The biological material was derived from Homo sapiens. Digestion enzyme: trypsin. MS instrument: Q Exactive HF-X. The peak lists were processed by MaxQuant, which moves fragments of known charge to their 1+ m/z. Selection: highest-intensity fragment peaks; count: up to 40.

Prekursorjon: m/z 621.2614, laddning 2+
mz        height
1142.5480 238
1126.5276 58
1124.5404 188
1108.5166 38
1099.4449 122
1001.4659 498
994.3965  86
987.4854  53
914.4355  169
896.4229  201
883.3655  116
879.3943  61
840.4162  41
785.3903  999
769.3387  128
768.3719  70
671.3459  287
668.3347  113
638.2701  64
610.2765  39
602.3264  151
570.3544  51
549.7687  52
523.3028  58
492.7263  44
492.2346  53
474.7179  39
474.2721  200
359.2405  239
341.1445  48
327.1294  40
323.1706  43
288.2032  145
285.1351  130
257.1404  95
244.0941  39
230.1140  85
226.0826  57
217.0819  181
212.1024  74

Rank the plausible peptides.
AASENS(ph)QDALR (99%)

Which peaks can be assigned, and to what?
y2 288.2032
y3 359.2405
y4 474.2721
y5 602.3264
y7 883.3655
y9 1099.4449
b3 230.1140
y6-H3PO4 671.3459
y7-H3PO4 785.3903
y8-H3PO4 914.4355
y8-H2O 994.3965
y9-H3PO4 1001.4659
b3-H2O 212.1024
b4-H2O 341.1445
int SE 217.0819
int EN-H2O 226.0826
int EN 244.0941

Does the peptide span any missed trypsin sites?
No site was missed.

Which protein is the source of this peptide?
DNA-binding protein Ikaros (IKZF1, Q13422), residues 440 to 450.

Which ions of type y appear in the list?
y2, y3, y4, y5, y7 and y9.

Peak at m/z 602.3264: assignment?
m/z 602.3264 is identified as y5, representing the last 5 residues (QDALR), charge 1+.